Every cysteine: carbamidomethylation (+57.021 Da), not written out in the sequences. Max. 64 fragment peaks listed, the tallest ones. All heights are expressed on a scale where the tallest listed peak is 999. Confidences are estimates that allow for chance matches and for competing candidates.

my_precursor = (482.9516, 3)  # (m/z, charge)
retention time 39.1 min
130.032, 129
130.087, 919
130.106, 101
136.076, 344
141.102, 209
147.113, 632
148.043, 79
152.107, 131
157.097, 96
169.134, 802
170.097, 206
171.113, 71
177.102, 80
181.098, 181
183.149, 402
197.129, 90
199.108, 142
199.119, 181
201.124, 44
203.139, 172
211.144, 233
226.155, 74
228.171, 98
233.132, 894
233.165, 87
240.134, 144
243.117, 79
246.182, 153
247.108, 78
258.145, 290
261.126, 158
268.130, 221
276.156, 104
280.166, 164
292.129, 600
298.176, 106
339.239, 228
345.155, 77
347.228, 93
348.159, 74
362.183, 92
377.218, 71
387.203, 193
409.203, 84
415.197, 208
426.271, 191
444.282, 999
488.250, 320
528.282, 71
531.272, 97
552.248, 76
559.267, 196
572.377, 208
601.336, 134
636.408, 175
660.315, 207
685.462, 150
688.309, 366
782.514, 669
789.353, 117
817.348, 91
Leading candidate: M(+15.99)ISGFIPLKPTVK 99%
Modifications: oxidation on M1
Mass error: +0.9 ppm
Share of listed intensity explained: 56%
Bonds covered: 10 of 12
Precursor neutral mass: 1445.833 Da
Order taken from the database: M1-I2, G4-F5
Labelled peaks: {"147.11": "y_1", "246.18": "y_2", "347.23": "y_3", "444.28": "y_4", "572.38": "y_5", "685.46": "y_6", "782.51": "y_7", "261.13": "b_2", "348.16": "b_3", "552.25": "b_5", "601.34": "b_11++", "130.09": "y_1-NH3", "228.17": "y_2-H2O", "426.27": "y_4-H2O", "197.13": "b_2-CH4SO", "243.12": "b_2-H2O", "488.25": "b_5-CH4SO", "233.13": "a_2", "240.13": "ISG-H2O internal", "258.15": "ISG internal", "280.17": "PTV-H2O internal", "292.13": "SGF internal", "298.18": "PTV internal", "339.24": "PLK internal", "636.41": "PLKPTV internal"}

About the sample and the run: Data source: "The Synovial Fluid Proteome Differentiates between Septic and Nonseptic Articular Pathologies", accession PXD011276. organism=Equus caballus. Conditions of this sample: material: synovial fluid; health: osteochondrosis; extract: ProteoMiner low-abundance protein enrichment, on-bead tryptic digest. Cleavage enzyme: trypsin. Mass spectrometer: Q Exactive.